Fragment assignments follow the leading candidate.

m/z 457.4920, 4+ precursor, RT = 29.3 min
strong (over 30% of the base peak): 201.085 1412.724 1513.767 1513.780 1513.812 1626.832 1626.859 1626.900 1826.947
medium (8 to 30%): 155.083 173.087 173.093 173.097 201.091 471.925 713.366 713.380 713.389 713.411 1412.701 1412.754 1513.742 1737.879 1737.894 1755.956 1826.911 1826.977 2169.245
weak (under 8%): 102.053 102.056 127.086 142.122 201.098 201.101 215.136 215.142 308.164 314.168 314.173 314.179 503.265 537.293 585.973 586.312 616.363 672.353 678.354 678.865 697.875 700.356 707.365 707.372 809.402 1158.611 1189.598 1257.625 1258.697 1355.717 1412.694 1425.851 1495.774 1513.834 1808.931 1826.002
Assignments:
102.05	immonium E
173.09	a2
201.09	b2
314.17	b3
503.27	y6
585.97	y18³⁺
586.31	y18³⁺ iso1
678.35	y14²⁺
697.88	y15-H2O²⁺
713.39	y8
1355.72	y14
1412.75	y15
1495.77	y16-H2O
1513.78	y16
1626.86	y17
1737.89	y18-H2O
1826.95	parent
Best match: AELTGPTHGIHPLANGGGK
ID confidence: 90%
Close rivals: n/a
Mods: none | Elemental formula: C79H127N25O25 | Calculated mass: 1825.9435 Da | Intensity explained: 35% | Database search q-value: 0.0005 | Precursor neutral mass: 1825.939 Da | Residues the ladder does not order: P6-H11, P12-L13, A14-K19

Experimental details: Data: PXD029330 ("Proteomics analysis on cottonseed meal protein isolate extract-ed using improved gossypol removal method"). Taxon: Gossypium hirsutum. Sample conditions: material: cottonseed meal protein isolate; treatment: gossypol removal (phosphoric acid in ethanol). Proteins were proteolysed with trypsin. MS/MS acquired on TripleTOF 6600.